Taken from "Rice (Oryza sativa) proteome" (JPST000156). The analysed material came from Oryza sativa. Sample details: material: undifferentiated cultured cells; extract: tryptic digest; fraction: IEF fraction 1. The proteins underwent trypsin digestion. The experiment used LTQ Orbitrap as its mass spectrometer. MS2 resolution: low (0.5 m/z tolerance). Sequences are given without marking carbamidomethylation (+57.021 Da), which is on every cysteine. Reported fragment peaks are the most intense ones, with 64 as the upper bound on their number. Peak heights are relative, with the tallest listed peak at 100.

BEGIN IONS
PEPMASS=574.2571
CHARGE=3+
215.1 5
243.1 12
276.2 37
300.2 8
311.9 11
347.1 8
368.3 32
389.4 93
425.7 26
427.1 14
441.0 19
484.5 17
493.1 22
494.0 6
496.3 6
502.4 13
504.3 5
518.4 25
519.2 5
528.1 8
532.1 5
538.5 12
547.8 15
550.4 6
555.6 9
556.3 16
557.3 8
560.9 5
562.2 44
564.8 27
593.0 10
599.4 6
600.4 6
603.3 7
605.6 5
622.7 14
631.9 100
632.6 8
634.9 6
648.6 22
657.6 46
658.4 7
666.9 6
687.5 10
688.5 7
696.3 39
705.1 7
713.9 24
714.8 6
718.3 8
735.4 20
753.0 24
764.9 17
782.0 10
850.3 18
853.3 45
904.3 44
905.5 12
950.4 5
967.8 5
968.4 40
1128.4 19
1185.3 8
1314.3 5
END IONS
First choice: ESLEGHFADCGEITR
Probability correct: 0.99
Not ruled out: -
PTMs: only the fixed ones
Elemental formula: C71H109N21O27S
Monoisotopic mass: 1719.7522 Da
Explained intensity: 45%
Bond coverage: 9 of 14
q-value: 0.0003
Observed mass: 1719.749 Da
Residues the ladder does not order: E1-S2, H6-A8, C10-G11, T14-R15
Peak identities:
  276.2 y2
  368.3 y6^2
  389.4 y3
  425.7 y7^2
  502.4 y13^3
  518.4 y4
  519.2 y4+i
  564.8 b10-18^2
  603.3 y10^2
  631.9 y11^2
  666.9 b12^2
  687.5 y12-18^2
  696.3 y12^2
  718.3 y6-17
  735.4 y6
  753.0 y13^2
  764.9 b14-18^2
  850.3 y7